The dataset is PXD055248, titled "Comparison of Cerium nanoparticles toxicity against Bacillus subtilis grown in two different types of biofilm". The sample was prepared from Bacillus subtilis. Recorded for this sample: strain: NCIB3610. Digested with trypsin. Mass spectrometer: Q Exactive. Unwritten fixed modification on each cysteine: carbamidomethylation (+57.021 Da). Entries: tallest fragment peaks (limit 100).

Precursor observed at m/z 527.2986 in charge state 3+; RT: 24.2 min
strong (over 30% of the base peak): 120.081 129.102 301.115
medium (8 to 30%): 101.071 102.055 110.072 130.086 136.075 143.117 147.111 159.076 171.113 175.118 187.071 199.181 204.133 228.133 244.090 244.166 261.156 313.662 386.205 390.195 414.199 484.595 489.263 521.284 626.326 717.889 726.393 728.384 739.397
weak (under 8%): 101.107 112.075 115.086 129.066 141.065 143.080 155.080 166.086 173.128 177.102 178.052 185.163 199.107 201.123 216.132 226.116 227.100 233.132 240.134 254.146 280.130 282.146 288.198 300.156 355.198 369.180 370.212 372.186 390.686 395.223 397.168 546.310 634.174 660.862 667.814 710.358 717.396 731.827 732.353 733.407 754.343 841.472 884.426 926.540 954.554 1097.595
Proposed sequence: KPGSIGTSILHVENK
How sure: very strong
Close rivals: none
Elemental formula: C69H118N20O22 | Monoisotopic mass: 1578.8730 Da | Error: +0.6 ppm | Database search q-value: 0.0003 | Species: Bacillus subtilis | Stretches of unproven order: P2-S4, G6-S8
Peaks accounted for: 129.102 = y1-H2O; 110.072 = immonium H; 626.326 = y5; 147.111 = y1; 489.263 = y4; 726.393 = y14 2+; 261.156 = y2; 739.397 = y6; 728.384 = b8; 130.086 = y1-NH3; 102.055 = immonium E; 484.595 = y14 3+; 313.662 = y5 2+; 521.284 = precursor-H2O 3+; 717.889 = y14-NH3 2+; 390.195 = y3; 841.472 = b9; 717.396 = b14 2+; 372.186 = y3-H2O; 546.310 = b11 2+; 954.554 = b10; 370.212 = b4; 101.107 = a1; 1097.595 = y10; 355.198 = internal PGSI